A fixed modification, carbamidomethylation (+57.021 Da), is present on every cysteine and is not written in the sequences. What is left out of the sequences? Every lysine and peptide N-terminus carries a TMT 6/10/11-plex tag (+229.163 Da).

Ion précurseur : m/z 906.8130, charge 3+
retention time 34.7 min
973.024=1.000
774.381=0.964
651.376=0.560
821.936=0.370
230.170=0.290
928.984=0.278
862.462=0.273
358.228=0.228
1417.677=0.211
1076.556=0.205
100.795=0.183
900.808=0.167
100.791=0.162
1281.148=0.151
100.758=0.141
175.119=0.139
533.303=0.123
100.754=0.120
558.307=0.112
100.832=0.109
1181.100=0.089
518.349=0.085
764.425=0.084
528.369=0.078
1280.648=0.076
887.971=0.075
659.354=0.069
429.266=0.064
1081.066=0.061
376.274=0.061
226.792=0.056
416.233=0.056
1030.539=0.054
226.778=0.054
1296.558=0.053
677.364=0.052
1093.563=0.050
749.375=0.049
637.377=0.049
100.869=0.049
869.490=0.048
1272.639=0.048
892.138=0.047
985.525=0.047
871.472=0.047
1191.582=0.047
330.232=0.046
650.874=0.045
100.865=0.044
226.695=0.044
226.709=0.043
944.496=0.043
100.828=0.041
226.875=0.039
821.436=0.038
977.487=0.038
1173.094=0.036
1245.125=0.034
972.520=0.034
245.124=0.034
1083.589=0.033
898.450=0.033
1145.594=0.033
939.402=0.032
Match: QAETN[Deamidated]GLKPEDVDISESALSR (confident)
Chemical formula: C109[13C]8H194N28[15N]2O43
Calculated monoisotopic mass: 2717.4125 Da
Bonds covered: 14 of 20
From protein: Lon protease (lon, A0A6P1ZFG2)
Residues: 542-562
Precursor neutral mass: 2717.417 Da
Ions assigned: y1 +R at 175.119 | y5 at 533.303 | y7 +SE at 749.375 | y8 +I at 862.462 | y9 +D at 977.487 | y10 +V at 1076.556 | y11 +D at 1191.582 | y13 +PE at 1417.677 | y14^2+ +K at 887.971 | y16^2+ +GL at 973.024 | y17^2+ +N[Deamidated] at 1030.539 | y18^2+ +T at 1081.066 | y20^2+ +AE at 1181.100 | b1 +Q at 358.228 | b2 +A at 429.266 | b3 +E at 558.307 | b4 +T at 659.354 | b5 +N[Deamidated] at 774.381 | b8^2+ +GLK at 651.376 | b10^2+ +PE at 764.425 | b11^2+ +D at 821.936 | b12^2+ +V at 871.472 | b13^2+ +D at 928.984 | b14^2+ +I at 985.525 | b16^2+ +SE at 1093.563 | y2-NH3 at 245.124 | a1 at 330.232 | p-H2O^3+ at 900.808 | internal-GLK at 528.369 | intact tag at 230.170

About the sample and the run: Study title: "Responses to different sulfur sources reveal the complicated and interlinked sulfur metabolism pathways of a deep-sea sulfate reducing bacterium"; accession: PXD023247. The sample was sourced from Oceanidesulfovibrio marinus. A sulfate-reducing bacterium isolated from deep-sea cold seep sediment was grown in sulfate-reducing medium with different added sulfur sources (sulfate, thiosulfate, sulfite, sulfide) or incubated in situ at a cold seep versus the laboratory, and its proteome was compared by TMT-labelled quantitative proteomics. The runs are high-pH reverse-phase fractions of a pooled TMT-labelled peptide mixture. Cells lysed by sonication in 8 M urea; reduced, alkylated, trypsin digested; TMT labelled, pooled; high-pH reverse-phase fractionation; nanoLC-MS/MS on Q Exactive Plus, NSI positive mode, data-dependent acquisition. Experimental condition: run type: fraction series; strain: CS1; material: cells. The sample was digested using trypsin. Fragmentation was carried out by HCD, with Q Exactive Plus as the instrument.